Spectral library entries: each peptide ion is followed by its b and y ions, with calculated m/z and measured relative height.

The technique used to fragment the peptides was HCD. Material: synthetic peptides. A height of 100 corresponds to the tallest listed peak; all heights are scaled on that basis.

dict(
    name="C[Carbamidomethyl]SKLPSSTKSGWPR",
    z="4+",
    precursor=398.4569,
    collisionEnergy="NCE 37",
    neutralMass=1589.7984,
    peak_list={175.12: (26, "y1"), 248.07: (12, "b2"), 272.17: (44, "y2"), 365.70: (8, "y6(2+)"), 376.16: (11, "b3"), 416.23: (4, "y7(2+)"), 458.25: (7, "y3"), 459.74: (4, "y8(2+)"), 489.25: (20, "b4"), 503.26: (9, "y9(2+)"), 515.27: (32, "y4"), 551.79: (8, "y10(2+)"), 602.30: (100, "y5"), 730.40: (22, "y6"), 831.45: (10, "y7"), 918.48: (7, "y8"), 1005.51: (9, "y9"), 1102.56: (1, "y10")}
)

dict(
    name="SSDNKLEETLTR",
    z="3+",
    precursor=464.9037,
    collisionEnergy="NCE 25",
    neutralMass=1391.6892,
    peak_list={175.07: (27, "b2"), 175.12: (9, "y1"), 245.65: (6, "y4(2+)"), 276.17: (18, "y2"), 290.10: (2, "b3"), 310.17: (2, "y5(2+)"), 387.69: (2, "b7(2+)"), 389.25: (20, "y3"), 404.14: (1, "b4"), 431.24: (2, "y7(2+)"), 452.21: (2, "b8(2+)"), 490.30: (29, "y4"), 495.28: (8, "y8(2+)"), 532.24: (2, "b5"), 552.31: (25, "y9(2+)"), 609.82: (100, "y10(2+)"), 619.34: (26, "y5"), 645.32: (11, "b6"), 653.34: (49, "y11(2+)"), 748.38: (20, "y6"), 774.36: (8, "b7"), 861.47: (15, "y7"), 903.41: (4, "b8")}
)

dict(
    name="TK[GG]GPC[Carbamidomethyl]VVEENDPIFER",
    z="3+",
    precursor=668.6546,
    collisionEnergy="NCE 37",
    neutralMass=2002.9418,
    peak_list={175.12: (21, "y1"), 226.12: (2, "y3(2+)"), 304.16: (6, "y2"), 329.65: (4, "b5(2+)"), 331.19: (4, "y5(2+)"), 344.19: (6, "b2"), 401.21: (2, "b3"), 451.23: (16, "y3"), 564.31: (9, "y4"), 658.30: (19, "b5"), 661.37: (100, "y5"), 757.37: (26, "b6"), 776.39: (6, "y6"), 856.43: (6, "b7"), 890.44: (10, "y7"), 1019.48: (8, "y8"), 1148.52: (10, "y9"), 1247.59: (4, "y10")}
)

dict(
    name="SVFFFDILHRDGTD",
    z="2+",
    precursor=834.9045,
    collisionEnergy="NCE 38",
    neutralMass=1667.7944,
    peak_list={187.11: (100, "b2"), 334.18: (81, "b3"), 407.20: (5, "y7(2+)"), 481.24: (8, "b4"), 521.25: (6, "y9(2+)"), 563.24: (46, "y5"), 594.79: (8, "y10(2+)"), 668.32: (8, "y11(2+)"), 700.30: (76, "y6"), 741.85: (8, "y12(2+)"), 743.34: (4, "b6"), 813.38: (81, "y7"), 926.47: (87, "y8"), 1041.50: (70, "y9"), 1188.56: (87, "y10"), 1335.63: (41, "y11"), 1482.70: (18, "y12")}
)

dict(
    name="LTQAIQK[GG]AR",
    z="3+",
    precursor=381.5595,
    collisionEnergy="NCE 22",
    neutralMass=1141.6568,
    peak_list={175.12: (16, "y1"), 215.14: (48, "b2"), 246.16: (43, "y2"), 308.68: (17, "y4(2+)"), 343.20: (15, "b3"), 365.22: (16, "y5(2+)"), 400.74: (13, "y6(2+)"), 414.23: (56, "b4"), 464.77: (41, "y7(2+)"), 488.29: (89, "y3"), 515.29: (78, "y8(2+)"), 527.32: (20, "b5"), 616.35: (100, "y4"), 729.44: (29, "y5"), 800.47: (49, "y6")}
)

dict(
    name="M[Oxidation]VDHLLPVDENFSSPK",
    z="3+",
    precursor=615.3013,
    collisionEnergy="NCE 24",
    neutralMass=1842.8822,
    peak_list={244.17: (8, "y2"), 306.64: (5, "b5(2+)"), 331.20: (9, "y3"), 340.17: (1, "y6(2+)"), 363.19: (17, "b6(2+)"), 404.70: (2, "y7(2+)"), 411.71: (38, "b7(2+)"), 418.23: (11, "y4"), 461.25: (4, "b8(2+)"), 462.21: (4, "y8(2+)"), 499.20: (3, "b4"), 518.76: (5, "b9(2+)"), 560.27: (80, "y10(2+)"), 565.30: (13, "y5"), 583.28: (4, "b10(2+)"), 612.28: (20, "b5"), 616.81: (2, "y11(2+)"), 640.30: (3, "b11(2+)"), 679.34: (18, "y6"), 713.84: (4, "b12(2+)"), 725.37: (100, "b6"), 757.35: (1, "b13(2+)"), 799.40: (1, "y14(2+)"), 808.38: (12, "y7"), 921.49: (8, "b8"), 923.41: (50, "y8"), 1022.48: (8, "y9"), 1036.51: (5, "b9"), 1119.53: (16, "y10"), 1165.56: (2, "b10"), 1279.60: (1, "b11")}
)

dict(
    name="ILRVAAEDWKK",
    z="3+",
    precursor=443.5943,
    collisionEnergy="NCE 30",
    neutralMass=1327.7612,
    peak_list={147.11: (17, "y1"), 192.14: (1, "b3(2+)"), 227.18: (3, "b2"), 231.15: (11, "y3(2+)"), 241.68: (2, "b4(2+)"), 275.21: (14, "y2"), 277.19: (6, "b5(2+)"), 288.66: (7, "y4(2+)"), 312.71: (2, "b6(2+)"), 353.18: (3, "y5(2+)"), 377.23: (1, "b7(2+)"), 383.28: (8, "b3"), 388.70: (5, "y6(2+)"), 434.75: (1, "b8(2+)"), 461.29: (25, "y3"), 482.34: (6, "b4"), 551.80: (24, "y9(2+)"), 553.38: (22, "b5"), 576.31: (20, "y4"), 608.35: (100, "y10(2+)"), 624.42: (24, "b6"), 705.36: (13, "y5"), 753.46: (5, "b7"), 776.39: (10, "y6"), 847.43: (2, "y7"), 868.49: (12, "b8"), 1054.57: (2, "b9")}
)

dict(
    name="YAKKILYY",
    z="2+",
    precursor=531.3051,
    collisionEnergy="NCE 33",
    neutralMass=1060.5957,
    peak_list={182.08: (83, "y1"), 235.11: (33, "b2"), 345.14: (75, "y2"), 359.24: (6, "b6(2+)"), 363.20: (7, "b3"), 414.25: (12, "y6(2+)"), 440.77: (23, "b7(2+)"), 449.77: (36, "y7(2+)"), 458.23: (2, "y3"), 491.30: (17, "b4"), 604.38: (34, "b5"), 699.41: (24, "y5"), 717.47: (100, "b6"), 827.50: (48, "y6"), 880.53: (23, "b7"), 898.54: (30, "y7")}
)

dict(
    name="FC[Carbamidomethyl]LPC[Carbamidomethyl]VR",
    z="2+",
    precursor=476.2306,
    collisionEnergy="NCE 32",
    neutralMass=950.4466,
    peak_list={175.12: (12, "y1"), 266.14: (3, "y4(2+)"), 274.19: (3, "y2"), 308.11: (40, "b2"), 402.70: (1, "y6(2+)"), 421.19: (2, "b3"), 434.22: (3, "y3"), 531.27: (100, "y4"), 644.35: (66, "y5"), 804.39: (27, "y6")}
)

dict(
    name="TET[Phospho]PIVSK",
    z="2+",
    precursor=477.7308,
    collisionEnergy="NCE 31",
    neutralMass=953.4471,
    peak_list={147.11: (41, "y1"), 231.10: (48, "b2"), 234.14: (55, "y2"), 272.18: (20, "y5(2+)"), 333.21: (46, "y3"), 412.11: (14, "b3"), 446.30: (12, "y4"), 543.35: (100, "y5"), 724.36: (8, "y6")}
)